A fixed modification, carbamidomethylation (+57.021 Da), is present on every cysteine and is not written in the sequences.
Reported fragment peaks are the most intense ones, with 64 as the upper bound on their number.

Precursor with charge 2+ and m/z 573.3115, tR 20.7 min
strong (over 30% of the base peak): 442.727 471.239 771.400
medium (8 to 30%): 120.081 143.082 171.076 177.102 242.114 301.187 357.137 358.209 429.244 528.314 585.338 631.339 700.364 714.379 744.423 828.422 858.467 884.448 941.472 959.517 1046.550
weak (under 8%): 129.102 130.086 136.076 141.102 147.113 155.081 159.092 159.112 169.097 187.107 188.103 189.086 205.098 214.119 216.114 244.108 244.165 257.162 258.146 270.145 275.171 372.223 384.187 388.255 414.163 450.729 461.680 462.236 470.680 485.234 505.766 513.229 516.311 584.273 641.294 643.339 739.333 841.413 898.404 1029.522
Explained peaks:
y5+	631.339
y7+	858.467
y9+	1046.550
y6+	744.423
y8+	959.517
a2+	159.112
b2+	187.107
y1+	147.113
y2+	275.171
y1-H2O+	129.102
y4+	516.311
b3-H2O+	270.145
y3+	388.255
y1-NH3+	130.086
y2-NH3+	258.146
b2-H2O+	169.097
y9-NH3+	1029.522
y2-H2O+	257.162
b4-H2O+	384.187
Rank 1: VSTNIDQLQK
Conf.: 0.99
Modified residues: none | Explained intensity: 20% | Measured neutral mass: 1144.608 Da | Stretches of unproven order: none

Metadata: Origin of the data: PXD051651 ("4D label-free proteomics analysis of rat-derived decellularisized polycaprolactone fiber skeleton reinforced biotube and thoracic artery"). Sample species: Rattus norvegicus. Conditions of this sample: material: decellularized polycaprolactone fiber reinforced biotube. Protein digestion was performed with trypsin. How were the spectra acquired? On Orbitrap Fusion, using HCD.